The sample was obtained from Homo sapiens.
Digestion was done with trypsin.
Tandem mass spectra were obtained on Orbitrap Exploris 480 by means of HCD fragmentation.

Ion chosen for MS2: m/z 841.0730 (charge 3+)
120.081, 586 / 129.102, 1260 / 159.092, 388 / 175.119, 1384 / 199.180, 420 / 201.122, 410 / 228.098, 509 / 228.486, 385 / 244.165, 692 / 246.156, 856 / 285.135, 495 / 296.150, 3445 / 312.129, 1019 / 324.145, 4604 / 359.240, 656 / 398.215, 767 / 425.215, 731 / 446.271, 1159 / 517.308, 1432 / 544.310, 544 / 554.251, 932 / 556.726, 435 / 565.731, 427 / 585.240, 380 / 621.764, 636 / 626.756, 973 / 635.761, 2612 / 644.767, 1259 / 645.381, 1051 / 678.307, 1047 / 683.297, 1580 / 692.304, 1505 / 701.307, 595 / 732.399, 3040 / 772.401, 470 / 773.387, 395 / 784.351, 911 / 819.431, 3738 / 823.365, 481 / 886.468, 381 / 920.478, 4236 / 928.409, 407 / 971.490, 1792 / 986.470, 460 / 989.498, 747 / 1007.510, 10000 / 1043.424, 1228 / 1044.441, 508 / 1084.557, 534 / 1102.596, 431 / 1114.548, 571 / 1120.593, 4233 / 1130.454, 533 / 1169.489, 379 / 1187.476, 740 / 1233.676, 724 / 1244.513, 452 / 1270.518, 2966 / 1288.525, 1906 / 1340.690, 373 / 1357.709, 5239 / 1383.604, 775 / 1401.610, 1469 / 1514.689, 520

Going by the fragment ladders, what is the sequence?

Precursor at m/z 841.0730 and 3+, hence neutral mass 2520.197 Da.

Take water plus a proton (19.018) as the start and read the y series from the C-terminus:
y1 175.119: +156.101 = R
y2 246.156: +71.037 = A
y3 359.240: +113.084 = L/I
y4 446.271: +87.031 = S
y5 517.308: +71.037 = A
y7 732.399: +215.091 = maybe N + T, or Q + S; order not shown
y8 819.431: +87.032 = S
y9 920.478: +101.047 = T
y10 1007.510: +87.032 = S
y11 1120.593: +113.083 = L/I
y12 1233.676: +113.083 = L/I
MH+ minus the last y ion: 1287.53 = a gap (residues unknown)

Here is the b series, read from the N-terminus and starting from a proton (1.007):
b(n) 312.129: +311.122 = a gap (residues unknown)
b(n) 425.215: +113.086 = L/I
b(n) 554.251: +129.036 = E
b(n) 683.297: +129.046 = E
b(n) 784.351: +101.054 = T
b(n) 1043.424: +259.073 = a gap (residues unknown)
b(n) 1130.454: +87.030 = S
b(n) 1187.476: +57.022 = G
b(n) 1288.525: +101.049 = T
b(n) 1401.610: +113.085 = L/I
b(n) 1514.689: +113.079 = L/I

From these steps alone: {311.122}LEET{259.073}SGTLLSTS{215.091}ASLAR. Read L as L or I.

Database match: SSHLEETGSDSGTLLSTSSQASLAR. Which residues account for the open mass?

- SSH: calculated 311.123, observed 311.122
- GSD: calculated 259.080, observed 259.073
- SQ: calculated 215.091, observed 215.091
The peptide's calculated mass is 2520.194 Da.

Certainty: confident
Assigned peaks:
y1: 175.119
internal LS: 201.122
y2: 246.156
b3: 312.129
y3: 359.240
b4: 425.215
y4: 446.271
y5: 517.308
b5: 554.251
b11-18^2: 556.726
b11^2: 565.731
b12-18^2: 585.240
b13-18^2: 635.761
b13^2: 644.767
b6: 683.297
b14-18^2: 692.304
b14^2: 701.307
y7: 732.399
b7: 784.351
y8: 819.431
y9: 920.478
y10-18: 989.498
y10: 1007.510
b10: 1043.424
y11: 1120.593
b11: 1130.454
b12: 1187.476
y12: 1233.676
b13-18: 1270.518
b13: 1288.525
b14-18: 1383.604
b14: 1401.610
b15: 1514.689